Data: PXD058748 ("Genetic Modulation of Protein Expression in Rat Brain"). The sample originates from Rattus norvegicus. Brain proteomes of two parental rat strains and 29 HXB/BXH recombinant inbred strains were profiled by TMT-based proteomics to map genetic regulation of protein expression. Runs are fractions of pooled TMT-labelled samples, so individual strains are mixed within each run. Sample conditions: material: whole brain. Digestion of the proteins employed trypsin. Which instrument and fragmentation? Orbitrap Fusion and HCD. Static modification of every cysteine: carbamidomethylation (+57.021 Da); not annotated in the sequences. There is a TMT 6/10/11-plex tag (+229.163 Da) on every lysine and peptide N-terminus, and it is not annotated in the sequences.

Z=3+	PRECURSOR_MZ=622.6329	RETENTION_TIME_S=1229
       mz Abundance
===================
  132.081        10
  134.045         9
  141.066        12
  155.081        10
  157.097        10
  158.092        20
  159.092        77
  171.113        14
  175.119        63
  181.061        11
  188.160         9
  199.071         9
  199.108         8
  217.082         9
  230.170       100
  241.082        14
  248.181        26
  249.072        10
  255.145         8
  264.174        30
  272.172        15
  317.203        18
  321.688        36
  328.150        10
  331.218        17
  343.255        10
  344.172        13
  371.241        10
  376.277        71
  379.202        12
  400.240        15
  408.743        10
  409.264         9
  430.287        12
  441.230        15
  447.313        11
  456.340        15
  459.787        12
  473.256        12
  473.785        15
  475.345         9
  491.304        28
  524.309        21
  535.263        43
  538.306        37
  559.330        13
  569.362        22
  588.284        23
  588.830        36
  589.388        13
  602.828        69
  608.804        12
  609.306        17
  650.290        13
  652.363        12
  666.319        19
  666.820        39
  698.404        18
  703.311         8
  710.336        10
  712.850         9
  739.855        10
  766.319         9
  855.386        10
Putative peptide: SLREEQEDDSSWR
Estimated probability: 0.90
Intensity explained: 34% | Protein match: GRB10 interacting GYF protein 1 (Gigyf1, A0ABK0LD97) | Residues: 246-258 | Organism: Rattus norvegicus | Residues whose order the peaks leave open: R3-D8, S10-W12
Fragment matches:
158.092 → y1-17
159.092 → imm W
175.119 → y1
230.170 → whole tag
317.203 → b1
344.172 → y2-17
430.287 → b2
535.263 → y4
569.362 → b3-17
608.804 → b8^2
609.306 → b8^2 iso1
650.290 → y5
666.319 → b9^2
698.404 → b4-17